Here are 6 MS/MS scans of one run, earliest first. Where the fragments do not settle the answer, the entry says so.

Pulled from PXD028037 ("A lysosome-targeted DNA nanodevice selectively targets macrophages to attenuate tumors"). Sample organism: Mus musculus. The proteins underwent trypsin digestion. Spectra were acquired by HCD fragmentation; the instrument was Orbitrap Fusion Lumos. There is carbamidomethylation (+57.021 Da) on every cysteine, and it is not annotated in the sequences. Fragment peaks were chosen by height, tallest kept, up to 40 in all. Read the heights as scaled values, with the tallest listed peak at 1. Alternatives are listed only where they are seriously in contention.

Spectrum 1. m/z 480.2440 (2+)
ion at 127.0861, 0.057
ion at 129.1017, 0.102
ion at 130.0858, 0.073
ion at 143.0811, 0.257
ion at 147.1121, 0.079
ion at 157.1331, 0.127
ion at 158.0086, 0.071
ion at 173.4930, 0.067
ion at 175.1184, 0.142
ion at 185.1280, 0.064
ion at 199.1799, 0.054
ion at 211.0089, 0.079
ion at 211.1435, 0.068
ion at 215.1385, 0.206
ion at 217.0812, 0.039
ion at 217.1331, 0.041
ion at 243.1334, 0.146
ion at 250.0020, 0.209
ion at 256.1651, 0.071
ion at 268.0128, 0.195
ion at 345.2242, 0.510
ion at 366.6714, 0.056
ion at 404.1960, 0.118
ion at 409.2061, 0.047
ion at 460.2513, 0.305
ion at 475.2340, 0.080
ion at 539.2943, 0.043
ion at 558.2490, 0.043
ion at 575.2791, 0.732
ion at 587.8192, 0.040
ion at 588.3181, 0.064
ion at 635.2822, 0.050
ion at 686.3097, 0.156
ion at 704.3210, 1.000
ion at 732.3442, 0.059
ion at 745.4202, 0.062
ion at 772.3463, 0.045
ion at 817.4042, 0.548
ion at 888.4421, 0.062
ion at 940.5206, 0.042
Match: AALEDDGLR
Confidence: 99%
PTMs: none; Elemental formula: C39H66N12O16; Precursor error: +1.5 ppm; Bonds covered: 7 of 8; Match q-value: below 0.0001; Protein: Isoform 4 of cAMP-dependent protein kinase catalytic subunit beta (Prkacb, P68181-4); Organism: Mus musculus; Measured neutral mass: 958.473 Da
Interpreted peaks: 704.3210 = y6; 575.2791 = y5; 817.4042 = y7; 345.2242 = y3; 460.2513 = y4; 143.0811 = b2; 215.1385 = internal LE-CO; 686.3097 = y6-H2O; 243.1334 = internal LE; 175.1184 = y1; 157.1331 = internal AL-CO; 256.1651 = b3; 185.1280 = internal AL; 888.4421 = y8; 409.2061 = y7 2+; 558.2490 = y5-NH3

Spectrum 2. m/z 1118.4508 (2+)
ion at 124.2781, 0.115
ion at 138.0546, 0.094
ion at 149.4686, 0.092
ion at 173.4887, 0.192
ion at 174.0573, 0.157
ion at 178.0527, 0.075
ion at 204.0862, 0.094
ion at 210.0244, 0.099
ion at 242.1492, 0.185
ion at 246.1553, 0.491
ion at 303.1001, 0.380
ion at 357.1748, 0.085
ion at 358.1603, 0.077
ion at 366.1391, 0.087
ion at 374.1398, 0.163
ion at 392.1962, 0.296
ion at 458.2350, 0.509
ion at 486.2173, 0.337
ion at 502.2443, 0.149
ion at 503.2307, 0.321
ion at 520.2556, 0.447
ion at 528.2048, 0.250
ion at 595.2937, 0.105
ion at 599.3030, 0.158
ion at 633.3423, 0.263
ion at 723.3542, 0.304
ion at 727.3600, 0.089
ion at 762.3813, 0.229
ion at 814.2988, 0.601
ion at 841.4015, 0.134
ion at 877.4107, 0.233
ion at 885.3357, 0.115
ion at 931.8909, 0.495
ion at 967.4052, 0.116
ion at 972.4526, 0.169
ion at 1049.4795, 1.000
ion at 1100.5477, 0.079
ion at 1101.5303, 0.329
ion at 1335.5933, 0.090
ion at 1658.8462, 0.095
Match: (ac)-MEAPGSGGGDGGGDPGGDGAHPDAR
Confidence: 90%
PTMs: acetylation on the N-terminus; Elemental formula: C87H130N30O38S; Precursor error: -0.6 ppm; Bonds covered: 10 of 24; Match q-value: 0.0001; Protein: Phosphatidylinositol 3,4,5-trisphosphate-dependent Rac exchanger 1 protein (Prex1, Q69ZK0); Organism: Mus musculus; Measured neutral mass: 2234.887 Da
Interpreted peaks: 1049.4795 = y11; 458.2350 = y4; 931.8909 = y22 2+; 246.1553 = y2; 303.1001 = b2; 723.3542 = y7; 528.2048 = b5; 374.1398 = b3; 174.0573 = b1; 967.4052 = y23 2+; 595.2937 = y5; 1335.5933 = y15

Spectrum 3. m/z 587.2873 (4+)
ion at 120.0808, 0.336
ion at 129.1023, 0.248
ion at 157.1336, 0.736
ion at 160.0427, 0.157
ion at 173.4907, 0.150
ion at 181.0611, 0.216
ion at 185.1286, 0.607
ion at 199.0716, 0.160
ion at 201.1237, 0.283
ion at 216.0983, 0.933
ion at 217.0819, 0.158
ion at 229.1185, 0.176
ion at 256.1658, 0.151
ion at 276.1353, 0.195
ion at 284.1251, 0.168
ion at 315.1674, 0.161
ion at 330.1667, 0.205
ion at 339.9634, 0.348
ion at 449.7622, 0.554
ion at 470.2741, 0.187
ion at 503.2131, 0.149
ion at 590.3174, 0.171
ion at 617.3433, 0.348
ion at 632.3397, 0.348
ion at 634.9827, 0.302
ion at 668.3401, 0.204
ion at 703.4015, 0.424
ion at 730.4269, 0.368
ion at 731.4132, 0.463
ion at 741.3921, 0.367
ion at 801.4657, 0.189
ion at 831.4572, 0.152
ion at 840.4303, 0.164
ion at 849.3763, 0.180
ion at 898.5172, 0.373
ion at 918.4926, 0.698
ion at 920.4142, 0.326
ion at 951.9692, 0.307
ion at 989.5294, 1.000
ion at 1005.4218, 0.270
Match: SQVEPADYKADEDPALFHSVK
Confidence: 90%
PTMs: none; Elemental formula: C104H156N26O36; Precursor error: +1.1 ppm; Bonds covered: 8 of 20; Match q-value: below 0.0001; Protein: Phosphatidylinositol transfer protein beta isoform (Pitpnb, P53811); Organism: Mus musculus; Measured neutral mass: 2345.120 Da
Interpreted peaks: 216.0983 = b2; 449.7622 = y8 2+; 898.5172 = y8; 730.4269 = y6; 617.3433 = y5; 120.0808 = F immonium; 951.9692 = y17 2+; 634.9827 = y17 3+; 129.1023 = y1-H2O; 801.4657 = y7; 470.2741 = y4; 284.1251 = internal PAD; 315.1674 = b3; 199.0716 = b2-NH3
Apparently also in the isolation window: ALASQLQDSLK (2+, m/z 587.33): 185.1286 = b2; 256.1658 = b3; 590.3174 = y5; 703.4015 = y6; 831.4572 = y7; 918.4926 = y8; 989.5294 = y9

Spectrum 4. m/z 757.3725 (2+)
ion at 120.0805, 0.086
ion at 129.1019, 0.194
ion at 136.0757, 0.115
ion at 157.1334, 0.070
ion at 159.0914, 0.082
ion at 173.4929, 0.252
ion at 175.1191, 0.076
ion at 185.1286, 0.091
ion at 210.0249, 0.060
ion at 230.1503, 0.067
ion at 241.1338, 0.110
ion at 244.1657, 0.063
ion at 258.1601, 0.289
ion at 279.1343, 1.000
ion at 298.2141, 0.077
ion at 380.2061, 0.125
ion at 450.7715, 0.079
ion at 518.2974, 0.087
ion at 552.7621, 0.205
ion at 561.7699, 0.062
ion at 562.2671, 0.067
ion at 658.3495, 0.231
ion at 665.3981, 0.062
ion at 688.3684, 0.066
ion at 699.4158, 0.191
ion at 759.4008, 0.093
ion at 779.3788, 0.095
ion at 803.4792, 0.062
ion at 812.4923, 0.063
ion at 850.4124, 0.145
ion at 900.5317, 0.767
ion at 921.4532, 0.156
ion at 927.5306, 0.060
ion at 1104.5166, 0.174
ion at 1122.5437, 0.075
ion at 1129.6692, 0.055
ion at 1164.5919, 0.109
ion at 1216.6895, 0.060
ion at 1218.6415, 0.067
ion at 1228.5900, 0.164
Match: WVSDSQIM(ox)SVAFK
Confidence: 60%
Measured neutral mass: 1512.730 Da
Interpreted peaks: 258.1601 = a2; 129.1019 = y1-H2O; 1228.5900 = y11; 1164.5919 = y11-CH4SO; 120.0805 = F immonium; 159.0914 = W immonium; 562.2671 = y10-H2O 2+

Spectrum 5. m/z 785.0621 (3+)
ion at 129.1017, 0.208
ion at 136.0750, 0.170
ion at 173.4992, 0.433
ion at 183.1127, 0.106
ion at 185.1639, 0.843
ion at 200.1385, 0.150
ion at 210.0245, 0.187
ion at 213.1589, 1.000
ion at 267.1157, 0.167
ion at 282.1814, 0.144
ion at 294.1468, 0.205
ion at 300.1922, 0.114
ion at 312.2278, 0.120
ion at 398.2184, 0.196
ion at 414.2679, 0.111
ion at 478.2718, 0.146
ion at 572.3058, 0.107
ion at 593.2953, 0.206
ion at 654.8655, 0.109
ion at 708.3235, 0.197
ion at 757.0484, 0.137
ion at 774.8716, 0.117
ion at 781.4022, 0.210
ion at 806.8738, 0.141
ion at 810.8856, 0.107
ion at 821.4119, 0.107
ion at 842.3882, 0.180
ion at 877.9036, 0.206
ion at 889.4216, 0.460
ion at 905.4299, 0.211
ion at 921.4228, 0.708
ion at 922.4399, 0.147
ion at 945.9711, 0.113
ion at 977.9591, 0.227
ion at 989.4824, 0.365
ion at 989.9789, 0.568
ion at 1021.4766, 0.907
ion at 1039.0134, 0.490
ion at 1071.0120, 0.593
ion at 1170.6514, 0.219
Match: VLVSLSAAGRDEGNYLDDALM(ox)K
Confidence: 99%
PTMs: oxidation on M21; Elemental formula: C100H165N27O36S; Precursor error: +0.6 ppm; Bonds covered: 12 of 21; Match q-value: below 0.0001; Protein: Annexin A4 (Anxa4, P97429); Organism: Mus musculus; Measured neutral mass: 2352.164 Da
Interpreted peaks: 213.1589 = b2; 1021.4766 = y19 2+; 185.1639 = a2; 921.4228 = y17 2+; 1071.0120 = y20 2+; 989.9789 = y19-CH4SO 2+ 13C; 1039.0134 = y20-CH4SO 2+; 889.4216 = y17-CH4SO 2+; 989.4824 = y19-CH4SO 2+; 977.9591 = y18 2+; 129.1017 = y1-H2O; 593.2953 = y5; 877.9036 = y16 2+; 294.1468 = y2; 708.3235 = y6; 842.3882 = y15 2+; 136.0750 = Y immonium; 478.2718 = y4; 282.1814 = internal LVS-H2O; 806.8738 = y14 2+; 312.2278 = b3; 774.8716 = y14-CH4SO 2+; 300.1922 = internal LVS; 414.2679 = y4-CH4SO; 821.4119 = y7

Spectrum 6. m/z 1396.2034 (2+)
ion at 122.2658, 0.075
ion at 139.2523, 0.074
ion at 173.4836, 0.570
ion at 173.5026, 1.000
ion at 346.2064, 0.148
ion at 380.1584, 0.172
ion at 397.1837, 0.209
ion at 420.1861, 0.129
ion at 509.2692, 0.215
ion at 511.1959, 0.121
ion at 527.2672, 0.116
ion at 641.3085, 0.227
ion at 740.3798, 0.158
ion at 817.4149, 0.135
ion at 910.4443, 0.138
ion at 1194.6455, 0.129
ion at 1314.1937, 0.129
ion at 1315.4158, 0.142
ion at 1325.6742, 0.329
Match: NPNAMLVNLEEGLAPTYQDVLYQAK
Confidence: 90%
PTMs: none; Elemental formula: C124H195N31O40S; Precursor error: +0.9 ppm; Bonds covered: 6 of 24; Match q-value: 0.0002; Measured neutral mass: 2790.392 Da
Interpreted peaks: 1325.6742 = y11; 641.3085 = b6; 509.2692 = y4; 397.1837 = b4; 380.1584 = b4-NH3; 740.3798 = b7; 346.2064 = y3; 511.1959 = b5-NH3; 527.2672 = internal PNAML